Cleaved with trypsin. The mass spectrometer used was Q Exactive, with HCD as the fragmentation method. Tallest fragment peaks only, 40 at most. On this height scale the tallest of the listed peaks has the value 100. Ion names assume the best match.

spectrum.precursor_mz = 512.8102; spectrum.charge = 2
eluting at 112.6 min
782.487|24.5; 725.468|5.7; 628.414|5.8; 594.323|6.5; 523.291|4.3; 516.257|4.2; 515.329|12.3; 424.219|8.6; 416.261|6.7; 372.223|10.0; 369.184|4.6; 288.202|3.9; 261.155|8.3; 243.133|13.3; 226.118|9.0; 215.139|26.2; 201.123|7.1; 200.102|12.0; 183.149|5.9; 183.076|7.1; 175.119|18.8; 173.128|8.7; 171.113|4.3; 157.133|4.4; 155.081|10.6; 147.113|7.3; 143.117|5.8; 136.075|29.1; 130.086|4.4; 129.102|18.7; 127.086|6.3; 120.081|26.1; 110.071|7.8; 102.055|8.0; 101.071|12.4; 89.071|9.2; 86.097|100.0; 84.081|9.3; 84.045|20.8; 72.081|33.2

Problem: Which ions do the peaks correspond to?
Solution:
- imm. V, 72.08
- imm. E-H2O, 84.05
- imm. L/I, 86.10
- imm. Q, 101.07
- imm. E, 102.06
- internal GP-CO, 127.09
- internal GP, 155.08
- y1, 175.12
- a2, 215.14
- b2, 243.13
- y2, 288.20
- y3, 416.26
- y4, 515.33
- y5, 628.41
- y6, 725.47
- y7, 782.49

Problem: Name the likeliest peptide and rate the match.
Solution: IEGPIVQLR (confident, 99%)

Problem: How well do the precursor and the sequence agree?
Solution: Calculated m/z: 512.8111; error: -1.8 ppm.

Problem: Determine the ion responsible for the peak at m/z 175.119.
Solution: Assignment for m/z 175.119: y1, i.e. the last residue (R), charge 1+.

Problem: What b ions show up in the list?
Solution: b2.

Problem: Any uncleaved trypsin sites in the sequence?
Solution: Missed cleavages: none.